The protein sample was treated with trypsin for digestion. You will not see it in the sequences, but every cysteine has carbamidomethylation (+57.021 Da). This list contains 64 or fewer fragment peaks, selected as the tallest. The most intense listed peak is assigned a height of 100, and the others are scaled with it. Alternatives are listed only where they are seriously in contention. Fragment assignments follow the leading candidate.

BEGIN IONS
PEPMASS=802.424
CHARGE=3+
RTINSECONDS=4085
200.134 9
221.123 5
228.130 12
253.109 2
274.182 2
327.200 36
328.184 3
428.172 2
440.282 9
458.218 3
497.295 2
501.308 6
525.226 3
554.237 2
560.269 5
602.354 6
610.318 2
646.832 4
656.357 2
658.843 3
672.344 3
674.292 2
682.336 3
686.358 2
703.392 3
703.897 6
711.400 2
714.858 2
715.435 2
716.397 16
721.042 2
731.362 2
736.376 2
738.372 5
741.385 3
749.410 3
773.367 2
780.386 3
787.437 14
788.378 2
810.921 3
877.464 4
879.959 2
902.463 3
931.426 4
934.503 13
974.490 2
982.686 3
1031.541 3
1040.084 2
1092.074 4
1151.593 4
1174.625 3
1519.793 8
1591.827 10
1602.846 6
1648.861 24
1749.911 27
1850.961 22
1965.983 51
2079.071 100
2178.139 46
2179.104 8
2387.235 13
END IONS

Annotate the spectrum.
200.13 → a(2)
228.13 → b(2)
274.18 → y(2)
327.20 → b(3)
328.18 → int. VLD
440.28 → b(4)
501.31 → y(4)
602.35 → y(5)
656.36 → b(6)
703.39 → y(12)++
716.40 → y(6)
736.38 → b(14)++
787.44 → y(7)
902.46 → b(17)++
934.50 → y(8)
974.49 → y(18)-H2O++
1031.54 → y(19)-NH3++
1591.83 → y(14)
1648.86 → y(15)
1749.91 → y(16)
1850.96 → y(17)
1965.98 → y(18)
2079.07 → y(19)
2178.14 → y(20)

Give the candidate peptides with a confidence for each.
NLVLDTTGADIKETFANTVQVR [high, 99%]

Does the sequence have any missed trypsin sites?
The sequence shows 1: after K12.